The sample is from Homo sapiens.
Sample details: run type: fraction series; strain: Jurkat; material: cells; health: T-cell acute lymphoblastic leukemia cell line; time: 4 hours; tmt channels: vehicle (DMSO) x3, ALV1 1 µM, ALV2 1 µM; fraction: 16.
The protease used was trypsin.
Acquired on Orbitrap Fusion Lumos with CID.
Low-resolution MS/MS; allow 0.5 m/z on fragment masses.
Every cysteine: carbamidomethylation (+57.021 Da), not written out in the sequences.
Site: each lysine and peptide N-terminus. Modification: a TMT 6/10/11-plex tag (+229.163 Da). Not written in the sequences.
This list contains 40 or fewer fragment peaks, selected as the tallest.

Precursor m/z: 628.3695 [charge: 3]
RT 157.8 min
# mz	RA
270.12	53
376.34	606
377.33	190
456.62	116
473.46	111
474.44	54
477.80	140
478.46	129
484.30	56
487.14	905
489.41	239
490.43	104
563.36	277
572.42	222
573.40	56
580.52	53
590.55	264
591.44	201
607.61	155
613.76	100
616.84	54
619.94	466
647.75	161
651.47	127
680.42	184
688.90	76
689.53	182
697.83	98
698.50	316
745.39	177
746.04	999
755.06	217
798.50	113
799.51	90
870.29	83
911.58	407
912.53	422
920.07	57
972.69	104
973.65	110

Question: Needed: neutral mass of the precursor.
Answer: 1882.087 Da, found by subtracting 1.00728 from the m/z and multiplying the difference by 3.

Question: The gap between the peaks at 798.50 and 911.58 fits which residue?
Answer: The two peaks differ by 113.08; this matches leucine or isoleucine (L/I), residue mass 113.08.

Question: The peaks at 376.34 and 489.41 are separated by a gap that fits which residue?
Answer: Gap of 113.07 observed, consistent with residue mass 113.08 for leucine or isoleucine (L/I).

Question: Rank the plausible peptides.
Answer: GADVPEIPGDLTLK (0.99)

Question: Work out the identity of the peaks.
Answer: 376.34 y1; 377.33 y1 isotope; 456.62 b7++; 473.46 b3; 487.14 y7++; 489.41 y2; 490.43 y2 isotope; 572.42 b4; 573.40 b4 isotope; 590.55 y3; 647.75 b11++ or y10-H2O++; 651.47 b5-H2O; 688.90 b12-H2O++; 798.50 b6; 911.58 b7; 972.69 y7

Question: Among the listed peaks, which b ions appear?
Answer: b3, b4, b6 and b7.

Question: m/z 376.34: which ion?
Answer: m/z 376.34, ion y1, the last residue (K), charge 1+.